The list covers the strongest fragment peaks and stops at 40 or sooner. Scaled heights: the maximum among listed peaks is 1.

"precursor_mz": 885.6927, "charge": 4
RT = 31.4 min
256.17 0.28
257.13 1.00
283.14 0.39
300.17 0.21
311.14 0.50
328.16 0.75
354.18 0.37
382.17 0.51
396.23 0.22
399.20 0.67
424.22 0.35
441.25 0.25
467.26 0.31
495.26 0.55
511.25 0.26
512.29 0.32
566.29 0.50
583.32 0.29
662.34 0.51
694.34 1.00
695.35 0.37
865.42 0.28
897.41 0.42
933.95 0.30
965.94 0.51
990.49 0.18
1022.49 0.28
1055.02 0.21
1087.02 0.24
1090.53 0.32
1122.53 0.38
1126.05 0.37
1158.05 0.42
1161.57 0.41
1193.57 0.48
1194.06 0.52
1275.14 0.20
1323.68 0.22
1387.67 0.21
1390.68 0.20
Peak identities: y23++ at 1194.06, b3 at 257.13, b4 at 328.16, b5 at 399.20, b6 at 512.29, b7 at 583.32, b4-NH3 at 311.14, b5-NH3 at 382.17, b6-NH3 at 495.26, b7-NH3 at 566.29, a4 at 300.17, internal-AAL at 256.17
First choice: AANAALALTEGGLAAAEIHGYADTRPVM[+15.9949]AN[-17.0265]TTDAGR [speculative, 25%]

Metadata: The origin of the sample is Nitrospira moscoviensis. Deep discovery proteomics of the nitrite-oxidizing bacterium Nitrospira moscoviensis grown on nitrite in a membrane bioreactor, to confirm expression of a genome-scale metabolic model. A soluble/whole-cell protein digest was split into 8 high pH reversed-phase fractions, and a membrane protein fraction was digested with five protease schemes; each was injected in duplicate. The proteins underwent trypsin digestion. Data acquired on Q Exactive.